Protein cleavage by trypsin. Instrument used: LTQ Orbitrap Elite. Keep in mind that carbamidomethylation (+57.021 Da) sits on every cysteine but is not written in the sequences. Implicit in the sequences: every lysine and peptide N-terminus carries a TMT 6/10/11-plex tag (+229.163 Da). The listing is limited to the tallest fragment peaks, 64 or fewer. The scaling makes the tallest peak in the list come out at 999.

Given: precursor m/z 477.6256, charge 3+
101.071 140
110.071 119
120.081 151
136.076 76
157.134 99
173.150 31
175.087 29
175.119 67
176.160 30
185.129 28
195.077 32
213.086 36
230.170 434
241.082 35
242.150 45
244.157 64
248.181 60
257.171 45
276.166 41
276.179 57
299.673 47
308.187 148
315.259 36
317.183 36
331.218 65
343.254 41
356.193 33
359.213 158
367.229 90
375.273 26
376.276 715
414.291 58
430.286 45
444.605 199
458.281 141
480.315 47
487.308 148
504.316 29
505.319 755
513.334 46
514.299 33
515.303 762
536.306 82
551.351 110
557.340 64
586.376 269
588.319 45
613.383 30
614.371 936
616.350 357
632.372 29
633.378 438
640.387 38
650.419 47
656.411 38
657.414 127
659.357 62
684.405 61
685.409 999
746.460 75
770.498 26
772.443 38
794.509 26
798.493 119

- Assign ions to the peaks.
  376.276: y1 +K; 505.319: y2 +E; 633.378: y3 +Q; 746.460: y4 +L; 359.213: b1 +E; 458.281: b2 +V; 515.303: b3 +G; 614.371: b4 +V; 685.409: b5 +A; 798.493: b6 +L; 244.157: y2-H2O 2+; 616.350: y3-NH3; 308.187: y3-H2O 2+; 331.218: a1; 430.286: a2; 487.308: a3; 586.376: a4; 657.414: a5; 770.498: a6; 157.134: int AL-CO; 185.129: int AL; 242.150: int LQ; 101.071: imm(Q); 230.170: tag ion

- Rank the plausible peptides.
  1. EVGVALQEK: 0.99

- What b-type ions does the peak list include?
  b1, b2, b3, b4, b5 and b6.

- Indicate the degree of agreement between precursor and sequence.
  Error +0.2 ppm vs. calculated m/z 477.6255.